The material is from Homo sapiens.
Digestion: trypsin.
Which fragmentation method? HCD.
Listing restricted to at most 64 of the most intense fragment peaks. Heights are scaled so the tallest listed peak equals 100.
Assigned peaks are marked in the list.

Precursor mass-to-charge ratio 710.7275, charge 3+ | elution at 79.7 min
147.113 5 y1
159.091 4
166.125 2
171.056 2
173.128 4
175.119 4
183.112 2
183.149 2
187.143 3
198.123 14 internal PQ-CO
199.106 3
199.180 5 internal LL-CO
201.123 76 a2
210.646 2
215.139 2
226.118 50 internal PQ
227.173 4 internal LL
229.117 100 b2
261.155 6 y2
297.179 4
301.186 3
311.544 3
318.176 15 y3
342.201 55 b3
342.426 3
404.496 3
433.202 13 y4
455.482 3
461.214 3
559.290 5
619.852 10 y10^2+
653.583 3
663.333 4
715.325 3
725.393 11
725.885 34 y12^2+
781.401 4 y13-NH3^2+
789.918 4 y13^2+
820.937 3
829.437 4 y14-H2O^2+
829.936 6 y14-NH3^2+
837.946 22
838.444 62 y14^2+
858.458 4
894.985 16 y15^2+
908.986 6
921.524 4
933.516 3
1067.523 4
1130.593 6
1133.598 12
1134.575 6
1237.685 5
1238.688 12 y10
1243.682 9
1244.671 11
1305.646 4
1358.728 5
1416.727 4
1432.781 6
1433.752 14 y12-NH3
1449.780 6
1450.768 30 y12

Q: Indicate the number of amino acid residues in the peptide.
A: 18 residues long.

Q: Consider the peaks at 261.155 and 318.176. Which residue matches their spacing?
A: The spacing comes out at 57.021. That corresponds to glycine (G), residue mass 57.021.

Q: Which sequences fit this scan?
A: DLLLPQPDLRYLFLN(deam)GNK (confidence 99%)

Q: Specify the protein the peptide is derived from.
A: Leucine-rich alpha-2-glycoprotein (LRG1, P02750), residues 230 to 247.

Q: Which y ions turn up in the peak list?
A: y1, y2, y3, y4, y10, y12, y13, y14 and y15.